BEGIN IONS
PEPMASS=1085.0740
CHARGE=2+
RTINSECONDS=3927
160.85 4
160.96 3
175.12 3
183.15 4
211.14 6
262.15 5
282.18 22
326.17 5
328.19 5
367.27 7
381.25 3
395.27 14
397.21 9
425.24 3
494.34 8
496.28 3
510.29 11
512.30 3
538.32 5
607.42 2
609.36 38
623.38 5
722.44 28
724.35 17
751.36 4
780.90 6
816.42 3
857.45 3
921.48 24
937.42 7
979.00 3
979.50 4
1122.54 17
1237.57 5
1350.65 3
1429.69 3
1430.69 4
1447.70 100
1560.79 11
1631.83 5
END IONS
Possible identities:
#1 VLDPLAIPIDGKGEATSTESR 0.99
Mods: none; Chemical formula: C93H157N25O34; Calculated mass: 2168.1325 Da; Bonds covered: 13 of 20; Protein match: ATP synthase subunit alpha, chloroplastic (atpA, D1J797); Protein positions: 106-126; Species: Ectocarpus siliculosus; Measured neutral mass: 2168.133 Da; Order not shown by the fragments: V1-L2, G11-K12, G13-E14, A15-E19
Annotation: 175.12 -> y(1), 262.15 -> y(2), 751.36 -> y(7), 937.42 -> y(9), 1122.54 -> y(11), 1237.57 -> y(12), 1350.65 -> y(13), 1447.70 -> y(14), 724.35 -> y(14)^2, 1560.79 -> y(15), 780.90 -> y(15)^2, 1631.83 -> y(16), 816.42 -> y(16)^2, 921.48 -> y(18)^2, 979.00 -> y(19)^2, 328.19 -> b(3), 425.24 -> b(4), 538.32 -> b(5), 609.36 -> b(6), 722.44 -> b(7), 1429.69 -> y(14)-18, 1430.69 -> y(14)-17, 183.15 -> internal PL-28, 211.14 -> internal PL, 282.18 -> internal PLA, 326.17 -> internal LDP, 395.27 -> internal PLAI, 397.21 -> internal DPLA, 979.50 -> y(19)^2 iso1

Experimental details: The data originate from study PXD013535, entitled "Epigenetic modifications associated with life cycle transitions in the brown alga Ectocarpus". The biological source of the sample is Ectocarpus siliculosus. Sample details: strain: Ec32; material: histones from isolated nuclei; extract: acid-extracted histones, SDS-PAGE gel band, protease digest. The protein sample was treated with trypsin for digestion. Instrument: Q Exactive HF-X (fragmentation by HCD).